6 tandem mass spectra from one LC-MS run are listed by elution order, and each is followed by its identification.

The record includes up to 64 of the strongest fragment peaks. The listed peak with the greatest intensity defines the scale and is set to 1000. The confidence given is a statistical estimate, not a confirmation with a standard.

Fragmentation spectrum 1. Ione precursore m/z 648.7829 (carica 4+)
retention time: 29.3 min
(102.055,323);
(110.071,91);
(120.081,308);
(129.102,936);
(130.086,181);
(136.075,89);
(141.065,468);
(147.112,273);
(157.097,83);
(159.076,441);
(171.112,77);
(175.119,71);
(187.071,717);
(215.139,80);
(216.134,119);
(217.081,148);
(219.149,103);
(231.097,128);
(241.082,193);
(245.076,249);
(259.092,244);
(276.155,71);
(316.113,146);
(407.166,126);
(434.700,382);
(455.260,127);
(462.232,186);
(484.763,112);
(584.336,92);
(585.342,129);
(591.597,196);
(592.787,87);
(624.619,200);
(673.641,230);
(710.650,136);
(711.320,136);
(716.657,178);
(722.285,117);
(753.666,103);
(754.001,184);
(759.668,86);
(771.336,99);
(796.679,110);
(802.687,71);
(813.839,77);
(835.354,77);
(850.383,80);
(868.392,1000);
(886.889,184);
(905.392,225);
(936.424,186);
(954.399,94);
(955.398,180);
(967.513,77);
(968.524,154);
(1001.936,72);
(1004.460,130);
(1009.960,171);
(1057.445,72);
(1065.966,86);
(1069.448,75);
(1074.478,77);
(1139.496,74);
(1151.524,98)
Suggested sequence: ADEEEFVSDRDDTSKPGHDWEK, confident
Identified fragments: 102.055: imm. E, 110.071: imm. H, 120.081: imm. F, 129.102: y1-18, 130.086: y1-17, 147.112: y1, 159.076: a2, 187.071: b2, 216.134: int. SK, 217.081: int. DT, 231.097: int. EE-28, 241.082: int. EE-18, 245.076: int. DE, 259.092: int. EE, 276.155: y2, 316.113: b3, 407.166: int. PGHD, 434.700: y7(2+), 462.232: y3, 591.597: y15(3+), 592.787: y10(2+), 624.619: y16(3+), 673.641: y17(3+), 716.657: y18(3+), 722.285: int. PGHDWE, 759.668: y19(3+), 771.336: y6, 802.687: y20(3+), 850.383: y7-18, 868.392: y7, 886.889: y15(2+), 936.424: y16(2+), 1009.960: y17(2+), 1074.478: y18(2+)

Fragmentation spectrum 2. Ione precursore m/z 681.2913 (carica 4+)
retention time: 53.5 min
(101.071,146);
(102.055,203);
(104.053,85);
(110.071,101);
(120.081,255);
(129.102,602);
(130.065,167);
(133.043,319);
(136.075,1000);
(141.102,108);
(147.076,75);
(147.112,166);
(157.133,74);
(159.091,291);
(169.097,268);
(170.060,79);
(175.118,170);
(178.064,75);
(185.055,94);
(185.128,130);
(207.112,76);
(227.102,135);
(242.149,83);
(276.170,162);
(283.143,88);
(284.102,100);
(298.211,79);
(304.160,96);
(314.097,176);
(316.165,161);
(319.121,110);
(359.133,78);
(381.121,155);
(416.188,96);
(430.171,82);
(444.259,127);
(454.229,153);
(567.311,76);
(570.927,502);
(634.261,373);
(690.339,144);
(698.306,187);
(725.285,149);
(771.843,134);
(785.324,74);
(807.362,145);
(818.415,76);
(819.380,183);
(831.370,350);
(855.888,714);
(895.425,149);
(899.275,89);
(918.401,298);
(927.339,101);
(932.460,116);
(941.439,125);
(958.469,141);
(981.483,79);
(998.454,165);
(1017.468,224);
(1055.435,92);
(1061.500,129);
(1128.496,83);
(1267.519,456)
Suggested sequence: YGC[+57.0215]C[+57.0215]WDGLPAFKPDKSDC[+57.0215]MVC[+57.0215]R, confident
Identified fragments: 104.053: imm. M, 120.081: imm. F, 133.043: imm. C(cam), 136.075: imm. Y, 141.102: int. PA-28, 159.091: imm. W, 169.097: int. PA, 175.118: y1, 276.170: int. FK, 316.165: int. PAF, 359.133: int. WDG, 381.121: b3, 444.259: int. PAFK, 570.927: y14(3+), 634.261: y10(2+), 698.306: y11(2+), 725.285: y5, 771.843: y12(2+), 807.362: y13(2+), 855.888: y14(2+), 899.275: b7, 927.339: y7, 998.454: y17(2+), 1055.435: y8, 1267.519: y10

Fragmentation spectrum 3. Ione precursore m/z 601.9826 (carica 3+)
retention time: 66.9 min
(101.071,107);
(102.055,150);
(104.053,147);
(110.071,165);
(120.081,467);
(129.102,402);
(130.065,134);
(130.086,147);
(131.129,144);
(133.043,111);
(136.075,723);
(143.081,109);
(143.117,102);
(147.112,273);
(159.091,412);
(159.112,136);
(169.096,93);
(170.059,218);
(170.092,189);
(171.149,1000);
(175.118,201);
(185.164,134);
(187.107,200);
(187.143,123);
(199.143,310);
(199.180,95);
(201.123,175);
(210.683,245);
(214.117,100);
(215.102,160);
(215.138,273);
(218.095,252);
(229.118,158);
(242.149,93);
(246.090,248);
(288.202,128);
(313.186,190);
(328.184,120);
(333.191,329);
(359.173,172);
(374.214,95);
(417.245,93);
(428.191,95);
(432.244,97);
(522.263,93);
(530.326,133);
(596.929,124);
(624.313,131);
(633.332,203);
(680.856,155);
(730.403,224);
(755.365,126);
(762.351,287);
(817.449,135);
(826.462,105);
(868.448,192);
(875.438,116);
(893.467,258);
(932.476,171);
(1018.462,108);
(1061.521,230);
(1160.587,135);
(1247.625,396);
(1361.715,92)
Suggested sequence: VVNMLSVEDALGKDWK, confident
Identified fragments: 102.055: imm. E, 104.053: imm. M, 129.102: y1-18, 130.086: y1-17, 147.112: y1, 159.091: imm. W, 171.149: a2, 199.143: b2, 242.149: int. ALG, 313.186: b3, 333.191: y2, 359.173: int. NML, 522.263: y9-18(2+), 624.313: y11(2+), 633.332: y5, 680.856: y12(2+), 817.449: y7, 932.476: y8, 1061.521: y9, 1160.587: y10, 1247.625: y11

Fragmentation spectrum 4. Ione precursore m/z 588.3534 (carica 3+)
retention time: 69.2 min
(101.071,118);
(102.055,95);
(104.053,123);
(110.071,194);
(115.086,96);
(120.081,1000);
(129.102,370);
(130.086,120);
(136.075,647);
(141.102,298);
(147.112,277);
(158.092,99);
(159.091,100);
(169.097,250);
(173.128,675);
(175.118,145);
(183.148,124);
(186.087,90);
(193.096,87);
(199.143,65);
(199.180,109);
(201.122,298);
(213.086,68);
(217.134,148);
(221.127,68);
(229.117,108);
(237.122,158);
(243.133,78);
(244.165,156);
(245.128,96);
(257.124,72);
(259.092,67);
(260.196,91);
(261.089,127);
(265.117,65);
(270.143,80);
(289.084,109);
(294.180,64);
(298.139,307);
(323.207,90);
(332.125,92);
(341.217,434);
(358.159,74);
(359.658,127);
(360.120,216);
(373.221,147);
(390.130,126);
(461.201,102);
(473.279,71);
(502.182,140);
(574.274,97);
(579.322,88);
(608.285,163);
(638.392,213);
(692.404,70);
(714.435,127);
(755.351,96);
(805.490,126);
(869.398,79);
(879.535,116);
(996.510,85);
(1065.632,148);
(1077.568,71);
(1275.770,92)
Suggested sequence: SLSSLPLSVLQLQHLK, probable
Identified fragments: 101.071: imm. Q, 110.071: imm. H, 129.102: y1-18, 130.086: y1-17, 147.112: y1, 173.128: a2, 201.122: b2, 260.196: y2, 270.143: b3-18, 341.217: int. VLQ, 638.392: y5, 879.535: y7, 1065.632: y9, 1275.770: y11

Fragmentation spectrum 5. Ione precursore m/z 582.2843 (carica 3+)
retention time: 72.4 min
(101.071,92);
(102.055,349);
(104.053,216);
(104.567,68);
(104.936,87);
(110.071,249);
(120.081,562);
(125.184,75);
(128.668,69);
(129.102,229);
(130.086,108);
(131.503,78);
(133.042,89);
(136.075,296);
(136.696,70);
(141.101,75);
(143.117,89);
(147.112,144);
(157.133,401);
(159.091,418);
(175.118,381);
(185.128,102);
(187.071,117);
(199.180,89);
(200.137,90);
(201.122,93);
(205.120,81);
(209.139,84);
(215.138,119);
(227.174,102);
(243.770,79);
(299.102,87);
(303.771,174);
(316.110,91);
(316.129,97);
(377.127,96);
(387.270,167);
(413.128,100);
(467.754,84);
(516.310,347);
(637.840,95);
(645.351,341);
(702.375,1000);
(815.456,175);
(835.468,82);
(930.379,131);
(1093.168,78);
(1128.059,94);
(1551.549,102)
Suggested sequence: AIWEDGEELGEEVLR, confident
Identified fragments: 102.055: imm. E, 157.133: a2, 159.091: imm. W, 175.118: y1, 185.128: b2, 187.071: int. GE, 316.110: int. GEE, 316.129: int. WE, 387.270: y3, 516.310: y4, 645.351: y5, 702.375: y6, 815.456: y7, 930.379: b8

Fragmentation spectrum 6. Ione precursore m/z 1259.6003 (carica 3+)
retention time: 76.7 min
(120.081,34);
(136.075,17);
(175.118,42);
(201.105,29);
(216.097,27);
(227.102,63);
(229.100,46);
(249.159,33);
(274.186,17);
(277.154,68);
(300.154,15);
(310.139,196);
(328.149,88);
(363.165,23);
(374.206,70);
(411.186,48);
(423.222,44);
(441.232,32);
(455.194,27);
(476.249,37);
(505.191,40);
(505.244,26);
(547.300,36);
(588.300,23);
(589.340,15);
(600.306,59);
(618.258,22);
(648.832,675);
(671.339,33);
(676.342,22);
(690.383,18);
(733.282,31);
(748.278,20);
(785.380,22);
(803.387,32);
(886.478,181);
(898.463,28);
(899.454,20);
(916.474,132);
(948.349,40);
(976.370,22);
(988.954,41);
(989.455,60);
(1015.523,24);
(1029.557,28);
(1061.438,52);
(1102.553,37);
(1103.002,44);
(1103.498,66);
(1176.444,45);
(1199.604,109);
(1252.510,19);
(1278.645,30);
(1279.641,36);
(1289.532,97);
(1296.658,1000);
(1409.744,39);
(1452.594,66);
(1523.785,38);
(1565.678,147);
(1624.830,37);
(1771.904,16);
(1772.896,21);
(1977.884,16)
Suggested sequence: IYPMPEYDGGEAELPETLFTNLPPSEPIEC[+57.0215]LVR, probable
Identified fragments: 120.081: imm. F, 136.075: imm. Y, 175.118: y1, 201.105: int. PM-28, 216.097: int. TN, 227.102: int. PE, 229.100: int. PM, 249.159: a2, 274.186: y2, 277.154: b2, 310.139: int. PET-18, 328.149: int. PET, 363.165: int. FTN, 374.206: b3, 411.186: int. PPSE, 441.232: int. LPET, 455.194: int. PMPE, 476.249: int. LFTN, 505.191: int. PEYD, 505.244: b4, 547.300: y4, 588.300: int. PETLF, 600.306: y10(2+), 618.258: int. PMPEY, 648.832: y11(2+), 676.342: y5, 733.282: int. PMPEYD, 886.478: y7, 1015.523: y8, 1102.553: y9, 1199.604: y10, 1252.510: b11, 1278.645: y11-18, 1279.641: y11-17, 1296.658: y11, 1409.744: y12, 1452.594: b13, 1523.785: y13, 1565.678: b14, 1624.830: y14, 1771.904: y15, 1772.896: y15 M+1

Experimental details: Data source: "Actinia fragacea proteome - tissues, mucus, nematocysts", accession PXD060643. Sampled organism(s): Actinia fragacea. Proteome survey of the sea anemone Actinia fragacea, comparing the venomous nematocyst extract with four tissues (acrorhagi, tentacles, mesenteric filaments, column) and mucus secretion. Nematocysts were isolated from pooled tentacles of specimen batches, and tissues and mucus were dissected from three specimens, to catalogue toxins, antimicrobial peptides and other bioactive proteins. Sample conditions: material: nematocysts; extract: SDT buffer protein extract, trypsin digest. Enzyme: trypsin. Instrument of acquisition: Q Exactive HF.